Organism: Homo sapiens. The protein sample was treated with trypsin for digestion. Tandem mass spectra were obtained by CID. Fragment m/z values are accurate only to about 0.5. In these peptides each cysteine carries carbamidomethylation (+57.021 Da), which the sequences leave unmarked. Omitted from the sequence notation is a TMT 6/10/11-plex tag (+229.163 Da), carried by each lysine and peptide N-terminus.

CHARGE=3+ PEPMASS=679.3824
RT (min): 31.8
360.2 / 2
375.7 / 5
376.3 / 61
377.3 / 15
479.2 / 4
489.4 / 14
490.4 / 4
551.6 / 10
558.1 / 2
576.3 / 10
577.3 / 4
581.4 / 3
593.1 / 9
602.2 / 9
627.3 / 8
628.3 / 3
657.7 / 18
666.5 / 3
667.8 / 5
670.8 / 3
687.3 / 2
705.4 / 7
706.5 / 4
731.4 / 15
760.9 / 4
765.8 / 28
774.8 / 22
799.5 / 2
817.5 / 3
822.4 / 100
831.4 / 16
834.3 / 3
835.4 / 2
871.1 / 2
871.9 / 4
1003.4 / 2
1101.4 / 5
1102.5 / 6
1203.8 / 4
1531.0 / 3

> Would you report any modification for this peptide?
No, there is none to report.

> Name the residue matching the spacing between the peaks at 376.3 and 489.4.
With a residue mass of 113.1, leucine or isoleucine (L/I) matches the gap of 113.1.

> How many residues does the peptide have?
14 residues.

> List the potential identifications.
LGNLPYDVTEESIK, probability 99%

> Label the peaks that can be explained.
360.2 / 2 unassigned
375.7 / 5 unassigned
376.3 / 61 y1
377.3 / 15 y1 iso1
479.2 / 4 unassigned
489.4 / 14 y2
490.4 / 4 y2 iso1
551.6 / 10 b8(2+)
558.1 / 2 unassigned
576.3 / 10 y3
577.3 / 4 y3 iso1
581.4 / 3 unassigned
593.1 / 9 b9-H2O(2+)
602.2 / 9 b9(2+)
627.3 / 8 b4
628.3 / 3 b4 iso1
657.7 / 18 b10-H2O(2+) or b10-NH3(2+)
666.5 / 3 b10(2+)
667.8 / 5 unassigned
670.8 / 3 unassigned
687.3 / 2 y4-H2O
705.4 / 7 unassigned
706.5 / 4 unassigned
731.4 / 15 b11(2+)
760.9 / 4 unassigned
765.8 / 28 b12-H2O(2+) or b12-NH3(2+)
774.8 / 22 b12(2+)
799.5 / 2 unassigned
817.5 / 3 unassigned
822.4 / 100 b13-H2O(2+)
831.4 / 16 b13(2+)
834.3 / 3 y5
835.4 / 2 y5 iso1
871.1 / 2 unassigned
871.9 / 4 unassigned
1003.4 / 2 unassigned
1101.4 / 5 b8
1102.5 / 6 unassigned
1203.8 / 4 unassigned
1531.0 / 3 unassigned